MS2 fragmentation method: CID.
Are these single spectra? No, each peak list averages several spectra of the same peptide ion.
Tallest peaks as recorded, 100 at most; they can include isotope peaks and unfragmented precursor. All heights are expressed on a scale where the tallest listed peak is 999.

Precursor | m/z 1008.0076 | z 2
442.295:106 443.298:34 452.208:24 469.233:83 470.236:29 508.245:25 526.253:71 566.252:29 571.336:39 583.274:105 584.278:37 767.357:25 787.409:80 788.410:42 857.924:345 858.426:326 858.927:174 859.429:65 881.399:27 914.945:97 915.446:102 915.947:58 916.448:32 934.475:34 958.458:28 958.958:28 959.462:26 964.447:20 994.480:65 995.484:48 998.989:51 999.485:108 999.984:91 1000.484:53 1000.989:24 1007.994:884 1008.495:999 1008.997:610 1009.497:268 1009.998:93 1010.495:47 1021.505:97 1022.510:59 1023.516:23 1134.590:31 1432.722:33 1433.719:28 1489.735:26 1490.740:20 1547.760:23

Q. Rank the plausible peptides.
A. VSNPAGGPSNISFSEEPVVK
Confidence: 99%

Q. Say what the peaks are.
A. precursor++ 13C (1008.495) | precursor++ (1007.994) | precursor++ 13C2 (1008.997) | y17++ (857.924) | y17++ 13C (858.426) | precursor++ 13C3 (1009.497) | y17++ 13C2 (858.927) | precursor-NH3++ (999.485) | y4 (442.295) | b7 (583.274) | y18++ 13C (915.446) | y9 (1021.505) | y18++ (914.945) | precursor-NH3++ 13C (999.984) | b5 (469.233) | y7 (787.409) | b6 (526.253) | b11 (994.480) | y17++ 13C3 (859.429) | y9 13C (1022.510) | y18++ 13C2 (915.947) | precursor-NH3++ 13C2 (1000.484) | precursor-H2O++ (998.989) | b11 13C (995.484) | y7 13C (788.410) | y5 (571.336) | b7 13C (584.278) | y4 13C (443.298) | y8 (934.475) | y13 (1432.722) | y18++ 13C3 (916.448) | y10 (1134.590) | b5 13C (470.236) | b7-NH3 (566.252) | y19++ 13C (958.958) | y13 13C (1433.719) | y19++ (958.458) | b10 (881.399) | y19++ 13C2 (959.462) | y14 (1489.735) | b9 (767.357) | b6-H2O (508.245) | precursor-NH3++ 13C3 (1000.989) | b5-NH3 (452.208) | y9 13C2 (1023.516) | y14 13C (1490.740)

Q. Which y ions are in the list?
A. y4, y5, y7, y8, y9, y10, y13, y14, y17, y18 and y19.

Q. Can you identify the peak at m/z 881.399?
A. The signal at m/z 881.399 corresponds to b10, namely the first 10 residues (VSNPAGGPSN), charge 1+.

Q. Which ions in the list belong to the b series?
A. b5, b6, b7, b9, b10 and b11.